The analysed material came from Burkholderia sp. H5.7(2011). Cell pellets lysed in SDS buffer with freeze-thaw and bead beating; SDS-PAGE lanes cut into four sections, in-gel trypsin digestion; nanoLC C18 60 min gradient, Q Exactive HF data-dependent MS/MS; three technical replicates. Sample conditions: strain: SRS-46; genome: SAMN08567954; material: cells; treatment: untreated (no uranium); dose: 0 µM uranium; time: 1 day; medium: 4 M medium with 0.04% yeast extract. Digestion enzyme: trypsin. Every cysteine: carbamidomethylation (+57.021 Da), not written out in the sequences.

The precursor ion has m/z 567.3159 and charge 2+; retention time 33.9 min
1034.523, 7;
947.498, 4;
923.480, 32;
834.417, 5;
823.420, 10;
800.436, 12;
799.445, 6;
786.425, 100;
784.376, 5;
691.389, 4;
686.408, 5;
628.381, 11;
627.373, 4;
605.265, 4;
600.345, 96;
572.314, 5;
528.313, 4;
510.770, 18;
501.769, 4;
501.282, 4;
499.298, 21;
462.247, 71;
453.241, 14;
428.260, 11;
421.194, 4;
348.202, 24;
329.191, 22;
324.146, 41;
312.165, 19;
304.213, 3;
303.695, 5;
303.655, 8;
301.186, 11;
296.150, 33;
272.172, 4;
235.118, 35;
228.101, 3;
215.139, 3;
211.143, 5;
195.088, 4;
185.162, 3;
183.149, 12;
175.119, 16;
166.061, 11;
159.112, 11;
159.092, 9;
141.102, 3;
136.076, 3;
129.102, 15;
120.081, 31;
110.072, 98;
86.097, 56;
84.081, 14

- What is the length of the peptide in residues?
  It contains 10 residues.

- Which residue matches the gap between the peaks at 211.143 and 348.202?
  Measured gap 137.059 versus residue mass 137.059: a match to histidine (H).

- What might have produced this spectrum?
  * LPHWTAVPGR	near certain, 99%

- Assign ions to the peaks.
  86.097 = Imm-L/I, 110.072 = Imm-H, 159.092 = Imm-W, 175.119 = y1, 183.149 = a2, 211.143 = b2, 235.118 = int PH, 296.150 = int HW-CO, 312.165 = y3-NH3, 324.146 = int HW, 329.191 = y3, 348.202 = b3, 421.194 = int PHW, 428.260 = y4, 453.241 = y8-H2O++, 462.247 = y8++, 499.298 = y5, 501.769 = y9-H2O++, 510.770 = y9++, 600.345 = y6, 786.425 = y7, 923.480 = y8

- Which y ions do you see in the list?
  y1, y3, y4, y5, y6, y7, y8 and y9.

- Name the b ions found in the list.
  b2 and b3.

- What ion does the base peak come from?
  That's y7 at m/z 786.425, in other words the last 7 residues (WTAVPGR), charge 1+.